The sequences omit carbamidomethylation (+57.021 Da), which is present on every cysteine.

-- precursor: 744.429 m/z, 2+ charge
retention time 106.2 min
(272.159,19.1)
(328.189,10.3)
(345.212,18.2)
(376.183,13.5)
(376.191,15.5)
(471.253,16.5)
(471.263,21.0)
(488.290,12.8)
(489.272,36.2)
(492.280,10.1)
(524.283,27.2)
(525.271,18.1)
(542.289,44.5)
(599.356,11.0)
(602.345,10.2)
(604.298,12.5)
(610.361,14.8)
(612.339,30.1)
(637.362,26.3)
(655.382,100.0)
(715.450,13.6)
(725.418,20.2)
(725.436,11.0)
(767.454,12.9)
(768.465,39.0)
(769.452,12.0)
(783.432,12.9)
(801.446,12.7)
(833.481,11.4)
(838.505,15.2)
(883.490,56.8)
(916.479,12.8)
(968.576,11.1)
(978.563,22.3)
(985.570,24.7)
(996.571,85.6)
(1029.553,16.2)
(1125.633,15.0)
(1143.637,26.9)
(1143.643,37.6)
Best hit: SAIAQALLDLFLNV, 99%
Modified residues: none
Elemental formula: C69H114N16O20
Monoisotopic mass: 1486.8395 Da
Backbone bonds with an ion: 8 of 13
Protein: Uncharacterized protein (A0A6M4B9K2)
Measured neutral mass: 1486.843 Da
Stretches of unproven order: S1-I3, A4-Q5, L12-V14
Explained peaks: 655.382: b7 | 996.571: b10 | 883.490: b9 | 542.289: b6 | 768.465: b8 | 1143.643: b11 | 489.272: internal LDLF | 524.283: b6-H2O | 637.362: b7-H2O | 978.563: b10-H2O | 272.159: b3 | 345.212: y3 | 525.271: b6-NH3 | 471.253: b5 | 1125.633: b11-H2O | 833.481: y7 | 968.576: a10 | 328.189: y3-NH3 | 492.280: y4

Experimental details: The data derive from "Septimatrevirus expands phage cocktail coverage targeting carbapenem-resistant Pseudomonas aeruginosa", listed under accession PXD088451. Digestion protease: trypsin. Data were collected on timsTOF HT.